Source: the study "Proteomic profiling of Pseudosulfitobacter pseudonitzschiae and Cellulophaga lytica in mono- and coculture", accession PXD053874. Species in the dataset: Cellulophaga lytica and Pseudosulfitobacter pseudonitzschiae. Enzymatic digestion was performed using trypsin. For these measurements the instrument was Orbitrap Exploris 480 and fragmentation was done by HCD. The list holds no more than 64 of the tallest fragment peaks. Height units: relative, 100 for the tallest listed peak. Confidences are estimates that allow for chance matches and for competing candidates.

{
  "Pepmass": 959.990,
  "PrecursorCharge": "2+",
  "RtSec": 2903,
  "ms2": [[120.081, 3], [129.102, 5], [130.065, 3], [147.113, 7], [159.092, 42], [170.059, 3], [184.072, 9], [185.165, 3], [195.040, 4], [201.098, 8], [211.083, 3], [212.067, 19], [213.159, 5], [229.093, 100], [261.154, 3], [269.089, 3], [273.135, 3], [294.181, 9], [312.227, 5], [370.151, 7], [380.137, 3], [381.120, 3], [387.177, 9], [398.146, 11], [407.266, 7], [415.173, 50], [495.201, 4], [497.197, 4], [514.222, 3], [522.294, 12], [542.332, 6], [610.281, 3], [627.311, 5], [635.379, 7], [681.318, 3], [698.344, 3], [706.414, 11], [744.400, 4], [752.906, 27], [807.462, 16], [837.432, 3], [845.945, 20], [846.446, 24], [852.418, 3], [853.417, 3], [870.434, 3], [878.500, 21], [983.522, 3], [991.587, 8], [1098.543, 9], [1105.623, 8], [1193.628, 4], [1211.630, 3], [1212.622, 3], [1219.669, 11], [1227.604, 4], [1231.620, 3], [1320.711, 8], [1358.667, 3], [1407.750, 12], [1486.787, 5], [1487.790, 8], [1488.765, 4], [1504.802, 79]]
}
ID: NNWPSTNNLATALDLFK
Confidence: 99%
Monoisotopic mass: 1917.9585 Da
Share of listed intensity explained: 82%
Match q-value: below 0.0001
From protein: Uncharacterized protein (Celly_0349, F0RHS5)
Position in protein: 206-222
Measured neutral mass: 1917.965 Da
What each peak is: 147.11 is y1, 294.18 is y2, 407.27 is y3, 522.29 is y4, 635.38 is y5, 706.41 is y6, 807.46 is y7, 878.50 is y8, 991.59 is y9, 1105.62 is y10, 1219.67 is y11, 1320.71 is y12, 1407.75 is y13, 1504.80 is y14, 752.91 is y14^2+, 845.95 is y15^2+, 229.09 is b2, 415.17 is b3, 129.10 is y1-18, 1486.79 is y14-18, 837.43 is y15-17^2+, 211.08 is b2-18, 212.07 is b2-17, 398.15 is b3-17, 495.20 is b4-17, 201.10 is a2, 387.18 is a3, 627.31 is int(PSTNNL), 120.08 is imm(F), 159.09 is imm(W), 846.45 is y15^2+ 13C, 1487.79 is y14-18 13C